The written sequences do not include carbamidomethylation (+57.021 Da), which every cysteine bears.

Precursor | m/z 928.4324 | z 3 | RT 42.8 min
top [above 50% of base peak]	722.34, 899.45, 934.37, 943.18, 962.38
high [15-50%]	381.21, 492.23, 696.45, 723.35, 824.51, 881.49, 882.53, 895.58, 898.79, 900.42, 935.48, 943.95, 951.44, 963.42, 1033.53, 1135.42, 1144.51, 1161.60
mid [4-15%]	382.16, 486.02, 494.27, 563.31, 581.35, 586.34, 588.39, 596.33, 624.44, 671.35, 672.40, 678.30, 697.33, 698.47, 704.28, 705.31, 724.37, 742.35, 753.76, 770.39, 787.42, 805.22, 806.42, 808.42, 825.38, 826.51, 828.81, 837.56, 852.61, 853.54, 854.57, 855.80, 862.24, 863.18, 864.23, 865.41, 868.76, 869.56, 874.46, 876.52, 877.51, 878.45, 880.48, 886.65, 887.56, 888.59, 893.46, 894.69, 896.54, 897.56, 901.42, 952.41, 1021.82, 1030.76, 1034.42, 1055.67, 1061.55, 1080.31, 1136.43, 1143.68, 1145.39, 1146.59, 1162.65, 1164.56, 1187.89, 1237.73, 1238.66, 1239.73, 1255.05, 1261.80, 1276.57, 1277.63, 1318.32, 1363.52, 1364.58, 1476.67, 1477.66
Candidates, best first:
- EGVQKEDIPPADLS(+27.99)DQVPDTESETR - 0.70
Measured neutral mass: 2782.275 Da
Peak labels:
m/z 492.23: y4
m/z 581.35: y10++
m/z 671.35: b6
m/z 696.45: y12++
m/z 704.28: y6-H2O
m/z 722.34: y6
m/z 723.35: y6 M+1
m/z 881.49: b8-H2O
m/z 894.69: y16++
m/z 899.45: b8
m/z 900.42: b8 M+1
m/z 934.37: y8
m/z 935.48: y8 M+1
m/z 943.18: y17++
m/z 1033.53: y9
m/z 1034.42: y9 M+1
m/z 1144.51: y10-NH3
m/z 1145.39: y10-NH3 M+1
m/z 1161.60: y10
m/z 1162.65: y10 M+1
m/z 1164.56: b11
m/z 1255.05: b23++
m/z 1276.57: y11
m/z 1277.63: y11 M+1

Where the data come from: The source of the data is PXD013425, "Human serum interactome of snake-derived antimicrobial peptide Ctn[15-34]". Sample from Homo sapiens. Sample details: material: serum; extract: affinity purification. Proteolytic enzyme: trypsin. How were the spectra acquired? On LTQ Orbitrap Velos, using CID. MS2 resolution: low (0.5 m/z tolerance).